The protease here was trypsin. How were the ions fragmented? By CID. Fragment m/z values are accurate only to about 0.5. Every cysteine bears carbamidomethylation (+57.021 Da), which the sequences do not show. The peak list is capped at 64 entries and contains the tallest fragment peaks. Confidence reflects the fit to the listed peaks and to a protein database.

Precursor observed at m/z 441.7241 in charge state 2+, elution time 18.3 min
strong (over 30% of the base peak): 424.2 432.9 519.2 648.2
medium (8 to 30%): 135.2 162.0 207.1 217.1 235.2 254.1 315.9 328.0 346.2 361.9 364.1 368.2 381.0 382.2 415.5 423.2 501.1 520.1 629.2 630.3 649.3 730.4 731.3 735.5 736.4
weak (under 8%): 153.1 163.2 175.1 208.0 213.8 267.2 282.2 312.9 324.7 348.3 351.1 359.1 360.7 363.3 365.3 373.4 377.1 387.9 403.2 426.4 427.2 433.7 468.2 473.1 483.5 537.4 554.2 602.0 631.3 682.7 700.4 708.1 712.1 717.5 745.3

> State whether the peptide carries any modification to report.
Yes, the peptide bears a heavy SILAC label on K7.

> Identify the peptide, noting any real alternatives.
FSEHQTK[Label:13C(6)] - firm

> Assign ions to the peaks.
y1-H2O+ at 135.2, y1+ at 153.1, a2+ at 207.1, b2-H2O+ at 217.1, b2+ at 235.2, y2+ at 254.1, b3-H2O+ at 346.2, b3+ at 364.1, y6++ at 368.2, y3+ at 382.2, precursor-H2O++ at 432.9, b4+ at 501.1, y4+ at 519.2, y4+ 13C at 520.1, b5+ at 629.2, y5+ at 648.2, y5+ 13C at 649.3, b6+ at 730.4, y6+ at 735.5, y6+ 13C at 736.4

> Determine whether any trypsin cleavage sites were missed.
Zero.